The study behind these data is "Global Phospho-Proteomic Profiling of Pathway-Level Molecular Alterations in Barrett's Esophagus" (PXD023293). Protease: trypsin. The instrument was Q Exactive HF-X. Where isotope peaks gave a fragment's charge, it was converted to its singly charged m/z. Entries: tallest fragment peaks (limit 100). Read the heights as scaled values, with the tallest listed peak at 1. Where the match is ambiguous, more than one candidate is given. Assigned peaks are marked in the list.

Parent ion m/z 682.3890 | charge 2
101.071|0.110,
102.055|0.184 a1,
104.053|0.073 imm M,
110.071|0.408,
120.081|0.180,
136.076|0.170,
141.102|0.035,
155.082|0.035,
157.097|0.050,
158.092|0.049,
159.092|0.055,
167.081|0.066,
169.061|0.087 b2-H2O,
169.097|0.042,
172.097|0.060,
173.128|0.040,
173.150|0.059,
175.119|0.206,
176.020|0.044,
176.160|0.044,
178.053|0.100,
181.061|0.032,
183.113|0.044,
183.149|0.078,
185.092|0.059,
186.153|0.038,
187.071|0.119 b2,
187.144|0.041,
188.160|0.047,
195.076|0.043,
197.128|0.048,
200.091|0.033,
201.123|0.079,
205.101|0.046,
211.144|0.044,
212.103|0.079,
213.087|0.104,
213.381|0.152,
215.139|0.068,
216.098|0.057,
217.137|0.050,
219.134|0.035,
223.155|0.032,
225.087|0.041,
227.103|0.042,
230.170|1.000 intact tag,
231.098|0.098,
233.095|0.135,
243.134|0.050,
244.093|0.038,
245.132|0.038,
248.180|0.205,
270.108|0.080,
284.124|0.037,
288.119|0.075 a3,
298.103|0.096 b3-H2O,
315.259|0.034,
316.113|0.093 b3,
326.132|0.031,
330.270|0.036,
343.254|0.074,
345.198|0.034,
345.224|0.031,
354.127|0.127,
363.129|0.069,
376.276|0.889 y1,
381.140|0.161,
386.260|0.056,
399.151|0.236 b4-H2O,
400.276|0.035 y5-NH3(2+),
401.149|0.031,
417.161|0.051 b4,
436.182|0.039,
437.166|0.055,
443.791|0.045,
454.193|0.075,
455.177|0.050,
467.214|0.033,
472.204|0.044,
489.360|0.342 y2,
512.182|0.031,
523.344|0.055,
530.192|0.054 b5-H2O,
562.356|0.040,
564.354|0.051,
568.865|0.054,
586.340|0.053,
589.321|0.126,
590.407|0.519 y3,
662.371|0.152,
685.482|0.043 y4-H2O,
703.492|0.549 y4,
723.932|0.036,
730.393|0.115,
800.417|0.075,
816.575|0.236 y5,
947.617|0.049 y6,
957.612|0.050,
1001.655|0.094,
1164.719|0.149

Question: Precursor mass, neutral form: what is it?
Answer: A neutral mass of 1362.763 Da follows from (m/z − 1.00728) × 2.

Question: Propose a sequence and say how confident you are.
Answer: EGETMILTLK[+229.1629] [99%]

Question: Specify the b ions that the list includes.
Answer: b2, b3 and b4.

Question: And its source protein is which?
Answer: U4/U6.U5 tri-snRNP-associated protein 1 (SART1, O43290), residues 268 to 277.